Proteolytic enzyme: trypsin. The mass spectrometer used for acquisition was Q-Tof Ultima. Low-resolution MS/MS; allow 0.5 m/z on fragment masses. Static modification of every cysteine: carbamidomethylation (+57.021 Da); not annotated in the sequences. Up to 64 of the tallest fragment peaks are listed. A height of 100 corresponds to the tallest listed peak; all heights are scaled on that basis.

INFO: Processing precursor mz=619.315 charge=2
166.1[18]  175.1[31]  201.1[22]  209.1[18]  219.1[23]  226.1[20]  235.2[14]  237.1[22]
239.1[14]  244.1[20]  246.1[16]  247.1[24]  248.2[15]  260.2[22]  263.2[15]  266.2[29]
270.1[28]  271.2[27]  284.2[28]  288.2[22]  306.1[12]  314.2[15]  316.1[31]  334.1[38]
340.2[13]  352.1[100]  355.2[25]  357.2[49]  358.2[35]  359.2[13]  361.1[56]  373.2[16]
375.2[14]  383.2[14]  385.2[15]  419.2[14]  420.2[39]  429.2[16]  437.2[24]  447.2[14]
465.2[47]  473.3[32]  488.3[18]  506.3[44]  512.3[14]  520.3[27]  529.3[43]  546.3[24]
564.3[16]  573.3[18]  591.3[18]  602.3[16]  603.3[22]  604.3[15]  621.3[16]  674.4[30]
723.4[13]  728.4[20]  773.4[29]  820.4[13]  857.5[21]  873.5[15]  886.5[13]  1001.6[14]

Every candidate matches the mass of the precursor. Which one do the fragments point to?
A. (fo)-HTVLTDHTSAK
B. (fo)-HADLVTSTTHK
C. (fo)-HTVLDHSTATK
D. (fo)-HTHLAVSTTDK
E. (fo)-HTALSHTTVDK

B
Matches among the b and y ions: 2 for A, 13 for B, 4 for C, 4 for D and 5 for E.

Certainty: 90%
Ion assignments: 166.1 = b1+ | 209.1 = a2+ | 219.1 = b2-H2O+ | 237.1 = b2+ | 266.2 = y2-H2O+ | 284.2 = y2+ | 334.1 = b3-H2O+ | 352.1 = b3+ | 385.2 = y3+ | 437.2 = a4+ | 447.2 = b4-H2O+ | 465.2 = b4+ | 546.3 = b5-H2O+ or b10++ | 564.3 = b5+ | 573.3 = y5+ | 674.4 = y6+ | 773.4 = y7+ | 886.5 = y8+ | 1001.6 = y9+